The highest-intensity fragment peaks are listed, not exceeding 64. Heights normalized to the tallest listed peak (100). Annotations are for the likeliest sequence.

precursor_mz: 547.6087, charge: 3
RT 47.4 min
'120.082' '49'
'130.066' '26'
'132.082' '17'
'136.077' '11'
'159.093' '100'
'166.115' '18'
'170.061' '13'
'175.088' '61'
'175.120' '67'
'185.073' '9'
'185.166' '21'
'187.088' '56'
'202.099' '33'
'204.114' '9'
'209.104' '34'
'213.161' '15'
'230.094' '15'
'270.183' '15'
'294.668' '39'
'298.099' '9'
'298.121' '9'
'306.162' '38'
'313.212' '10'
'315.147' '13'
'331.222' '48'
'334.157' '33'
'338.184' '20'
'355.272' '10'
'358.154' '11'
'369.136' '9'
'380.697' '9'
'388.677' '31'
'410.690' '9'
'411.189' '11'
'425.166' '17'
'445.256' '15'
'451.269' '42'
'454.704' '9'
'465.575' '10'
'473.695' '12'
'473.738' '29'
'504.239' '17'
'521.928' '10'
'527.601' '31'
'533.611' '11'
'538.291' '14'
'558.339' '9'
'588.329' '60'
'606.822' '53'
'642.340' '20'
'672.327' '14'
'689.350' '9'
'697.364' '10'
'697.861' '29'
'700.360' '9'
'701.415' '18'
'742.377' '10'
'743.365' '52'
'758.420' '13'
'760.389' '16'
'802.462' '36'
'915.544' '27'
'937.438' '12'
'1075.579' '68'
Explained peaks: 175.120 (y1 +R), 338.184 (y2 +Y), 451.269 (y3 +I), 588.329 (y4 +H), 294.668 (y4²⁺), 701.415 (y5 +L), 802.462 (y6 +T), 915.544 (y7 +L), 1075.579 (y8 +C[+57.0215]), 538.291 (y8²⁺), 606.822 (y9²⁺ +H), 642.340 (y10²⁺ +A), 230.094 (b1 +[+43.0058]-W), 358.154 (b2 +Q), 697.364 (y11-H2O²⁺), 697.861 (y11-NH3²⁺), 202.099 (a1), 209.104 (int. AH), 298.099 (int. HC[+57.0215]), 369.136 (int. AHC[+57.0215]), 136.077 (imm Y), 159.093 (imm W)
Candidate peptides:
1) [+43.0058]-WQAHC[+57.0215]LTLHIYR, probability 85%
Modified residues: carbamylation on the N-terminus and carbamidomethylation on C5
Theoretical neutral mass: 1639.8042 Da
Error: +0.1 ppm
Explained intensity: 46%
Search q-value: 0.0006
Observed mass: 1639.804 Da

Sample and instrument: The enzyme used for digestion was trypsin. These are HCD spectra acquired on Orbitrap Exploris 480.